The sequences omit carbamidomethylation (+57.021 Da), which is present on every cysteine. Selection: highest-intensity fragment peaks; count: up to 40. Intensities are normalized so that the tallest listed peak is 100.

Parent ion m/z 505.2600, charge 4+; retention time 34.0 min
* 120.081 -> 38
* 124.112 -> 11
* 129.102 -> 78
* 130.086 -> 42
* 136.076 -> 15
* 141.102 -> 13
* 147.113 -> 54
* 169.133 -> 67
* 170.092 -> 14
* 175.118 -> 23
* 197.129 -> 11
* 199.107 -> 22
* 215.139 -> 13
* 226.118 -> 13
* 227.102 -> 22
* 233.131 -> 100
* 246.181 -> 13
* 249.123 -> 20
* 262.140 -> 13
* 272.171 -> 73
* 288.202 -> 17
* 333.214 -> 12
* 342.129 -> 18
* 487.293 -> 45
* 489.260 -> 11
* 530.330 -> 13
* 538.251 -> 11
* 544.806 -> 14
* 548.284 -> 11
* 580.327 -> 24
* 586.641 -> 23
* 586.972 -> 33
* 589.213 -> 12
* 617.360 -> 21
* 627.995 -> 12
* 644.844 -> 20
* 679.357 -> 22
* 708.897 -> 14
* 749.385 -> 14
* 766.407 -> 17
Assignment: M(ox)LPEDKEADSLRGNISVK, confident, 99%
Mass error: -2.0 ppm; Share of listed intensity explained: 61%; Bonds covered: 11 of 17; Protein's organism: Homo sapiens; Precursor neutral mass: 2017.011 Da; Stretches of unproven order: M1-L2, P3-E4, S10-R12, G13-I15
Ion assignments: a2 = 233.131 | y1-H2O = 129.102 | y1 = 147.113 | y9²⁺ = 487.293 | y1-NH3 = 130.086 | y16³⁺+i = 586.972 | y11²⁺ = 580.327 | y16³⁺ = 586.641 | internal PE = 227.102 | internal PE-CO = 199.107 | y6 = 617.360 | y12²⁺ = 644.844 | internal PED = 342.129 | y14²⁺ = 766.407 | y13²⁺ = 708.897 | y10²⁺ = 544.806 | y2 = 246.181 | y4-NH3²⁺ = 215.139 | y3 = 333.214 | b5-CH4SO = 538.251 | prec-CH4SO⁴⁺ = 489.260 | b2-CH4SO = 197.129

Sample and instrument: Sample source (organism): Homo sapiens. Tandem mass spectra were obtained by HCD.